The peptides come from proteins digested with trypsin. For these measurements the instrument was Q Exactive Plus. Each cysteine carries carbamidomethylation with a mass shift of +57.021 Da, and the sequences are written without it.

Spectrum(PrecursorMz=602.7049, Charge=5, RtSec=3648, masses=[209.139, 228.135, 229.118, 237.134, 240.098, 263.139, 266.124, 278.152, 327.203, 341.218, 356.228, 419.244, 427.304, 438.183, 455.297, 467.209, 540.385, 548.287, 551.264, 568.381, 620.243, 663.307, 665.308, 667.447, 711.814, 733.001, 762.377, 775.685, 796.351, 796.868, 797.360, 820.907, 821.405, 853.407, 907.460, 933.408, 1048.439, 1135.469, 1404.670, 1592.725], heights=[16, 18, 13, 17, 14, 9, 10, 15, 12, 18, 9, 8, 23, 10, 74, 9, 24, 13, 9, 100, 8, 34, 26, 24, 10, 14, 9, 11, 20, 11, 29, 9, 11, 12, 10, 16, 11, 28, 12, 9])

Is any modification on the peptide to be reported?
No modification to report.

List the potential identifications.
KVGAVIVEQDGAHLGLTSVSDHMNLCMK
Estimated probability: 99%
Alternative assignments: none

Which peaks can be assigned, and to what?
b6	568.381
b5	455.297
y9	1135.469
y5	665.308
b7	667.447
a6	540.385
a5	427.304
y6	796.351
int(GAVI)	341.218
int(NL)	228.135
y7	933.408
y2	278.152
int(VE)	229.118
int(VGAV)	327.203
y15++	853.407
y14++	796.868
y8	1048.439
y3	438.183
y12++	711.814
int(GAH)	266.124
y14	1592.725
y7++	467.209
y4	551.264
b4	356.228

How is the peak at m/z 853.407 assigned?
m/z 853.407 represents y15++, namely the last 15 residues (LGLTSVSDHMNLCMK), charge 2+.

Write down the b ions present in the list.
b4, b5, b6 and b7.